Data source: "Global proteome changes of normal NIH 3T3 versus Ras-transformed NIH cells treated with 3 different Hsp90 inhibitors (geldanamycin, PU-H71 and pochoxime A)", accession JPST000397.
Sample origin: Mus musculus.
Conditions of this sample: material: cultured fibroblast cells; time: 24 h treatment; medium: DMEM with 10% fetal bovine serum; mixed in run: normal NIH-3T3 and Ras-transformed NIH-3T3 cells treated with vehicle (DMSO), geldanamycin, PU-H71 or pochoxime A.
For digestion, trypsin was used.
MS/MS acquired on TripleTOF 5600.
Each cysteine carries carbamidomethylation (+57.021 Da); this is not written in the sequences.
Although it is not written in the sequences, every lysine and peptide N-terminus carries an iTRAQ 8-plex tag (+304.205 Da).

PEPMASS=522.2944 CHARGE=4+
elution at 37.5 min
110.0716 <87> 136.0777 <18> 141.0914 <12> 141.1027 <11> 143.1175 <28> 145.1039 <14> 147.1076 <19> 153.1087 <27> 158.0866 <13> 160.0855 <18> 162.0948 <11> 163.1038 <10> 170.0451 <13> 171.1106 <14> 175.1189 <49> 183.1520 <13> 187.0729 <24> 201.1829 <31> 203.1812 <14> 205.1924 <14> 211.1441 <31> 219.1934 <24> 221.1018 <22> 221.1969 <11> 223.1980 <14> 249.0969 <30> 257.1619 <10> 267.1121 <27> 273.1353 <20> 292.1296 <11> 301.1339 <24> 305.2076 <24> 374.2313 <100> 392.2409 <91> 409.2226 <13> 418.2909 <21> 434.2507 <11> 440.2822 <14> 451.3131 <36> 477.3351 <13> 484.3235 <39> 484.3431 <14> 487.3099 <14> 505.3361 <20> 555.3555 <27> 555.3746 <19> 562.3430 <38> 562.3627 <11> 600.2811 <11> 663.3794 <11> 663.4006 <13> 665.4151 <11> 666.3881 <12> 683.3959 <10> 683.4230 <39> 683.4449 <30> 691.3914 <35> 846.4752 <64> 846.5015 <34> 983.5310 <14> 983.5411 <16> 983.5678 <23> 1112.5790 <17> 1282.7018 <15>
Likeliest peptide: SLGELGLEHYQAPLVR 99%
Mass error: -1.9 ppm
Matched intensity: 48%
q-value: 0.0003
Protein: Opioid growth factor receptor (Ogfr, Q99PG2)
Protein positions: 209-224
Fragment annotation:
110.0716 H immonium
136.0777 Y immonium
143.1175 internal LG-28
171.1106 internal LG
175.1189 y1
187.0729 internal GE
211.1441 internal PL
257.1619 y2-17
292.1296 internal YQ
392.2409 b1
409.2226 y10^3
477.3351 a2
484.3235 y4
487.3099 b2-18
505.3361 b2
555.3555 y5
562.3430 b3
663.4006 a4
666.3881 y6-17
683.4230 y6
691.3914 b4
846.4752 y7
983.5411 y8
1112.5790 y9
1282.7018 y11